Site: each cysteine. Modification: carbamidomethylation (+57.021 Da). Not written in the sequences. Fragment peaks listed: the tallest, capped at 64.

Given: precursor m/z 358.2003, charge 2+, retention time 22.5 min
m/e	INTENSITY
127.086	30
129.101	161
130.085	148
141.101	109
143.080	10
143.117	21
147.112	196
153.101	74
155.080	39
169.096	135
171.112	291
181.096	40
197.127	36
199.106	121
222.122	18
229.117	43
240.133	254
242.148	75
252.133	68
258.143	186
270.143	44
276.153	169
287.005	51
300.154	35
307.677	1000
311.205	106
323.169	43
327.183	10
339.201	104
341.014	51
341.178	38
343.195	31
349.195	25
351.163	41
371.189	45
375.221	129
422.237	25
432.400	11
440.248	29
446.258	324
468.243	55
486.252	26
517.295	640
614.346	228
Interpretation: TPAAVEK
How sure: 0.99
Modified residues: none
Calculated mass: 714.3912 Da
Error: -7.2 ppm
Observed mass: 714.386 Da
Order taken from the database: none
Matched peaks:
147.11,y1+
276.15,y2+
375.22,y3+
446.26,y4+
517.30,y5+
614.35,y6+
307.68,y6++
199.11,b2+
270.14,b3+
341.18,b4+
440.25,b5+
129.10,y1-H2O+
130.09,y1-NH3+
258.14,y2-H2O+
181.10,b2-H2O+
252.13,b3-H2O+
323.17,b4-H2O+
422.24,b5-H2O+
171.11,a2+
242.15,a3+
349.20,parent-H2O++
141.10,int PA-CO
143.08,int AA
169.10,int PA
229.12,int VE
240.13,int PAA
300.15,int AVE
339.20,int PAAV
371.19,int AAVE
468.24,int PAAVE

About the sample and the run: Biological source: Homo sapiens. Protein cleavage by trypsin. The spectra were recorded with HCD fragmentation.